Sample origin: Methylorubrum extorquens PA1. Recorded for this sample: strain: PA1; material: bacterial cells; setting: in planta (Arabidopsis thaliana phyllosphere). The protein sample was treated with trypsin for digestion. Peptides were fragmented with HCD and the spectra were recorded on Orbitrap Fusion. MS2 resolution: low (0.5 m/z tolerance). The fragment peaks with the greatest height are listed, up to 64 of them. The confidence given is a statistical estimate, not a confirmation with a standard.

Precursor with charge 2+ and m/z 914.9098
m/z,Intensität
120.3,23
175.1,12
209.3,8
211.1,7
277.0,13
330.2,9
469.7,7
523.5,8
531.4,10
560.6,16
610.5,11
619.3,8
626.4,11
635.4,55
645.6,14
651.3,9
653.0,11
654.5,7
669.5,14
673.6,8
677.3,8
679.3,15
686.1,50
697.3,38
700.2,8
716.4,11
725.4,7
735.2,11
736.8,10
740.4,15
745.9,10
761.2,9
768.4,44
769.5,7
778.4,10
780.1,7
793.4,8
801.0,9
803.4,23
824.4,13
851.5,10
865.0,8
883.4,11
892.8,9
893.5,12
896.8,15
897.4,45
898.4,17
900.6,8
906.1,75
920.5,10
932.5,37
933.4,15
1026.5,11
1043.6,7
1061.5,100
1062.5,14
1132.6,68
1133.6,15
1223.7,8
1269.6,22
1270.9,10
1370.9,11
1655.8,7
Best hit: (-17.03)-QAFETHAEESANQVER (99%)
PTMs: cyclisation to pyroglutamate on the N-terminus
Theoretical neutral mass: 1827.8024 Da
Explained intensity: 68%
Bond coverage: 10 of 15
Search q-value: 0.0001
Measured neutral mass: 1827.805 Da
Stretches of unproven order: Q1-F3, A11-N12, Q13-E15
Peak identities:
175.1,y1
531.4,y4
716.4,y6
803.4,y7
932.5,y8
1061.5,y9
1132.6,y10
1269.6,y11
635.4,y11++
1370.9,y12
686.1,y12++
330.2,b3
697.3,b6
768.4,b7
897.4,b8
1026.5,b9
1043.6,y9-H2O
626.4,y11-H2O++
679.3,b6-H2O
740.4,a7
906.1,precursor-H2O++
120.3,immonium F
769.5,b7 isotope
898.4,b8 isotope
933.4,y8 isotope
1062.5,y9 isotope
1133.6,y10 isotope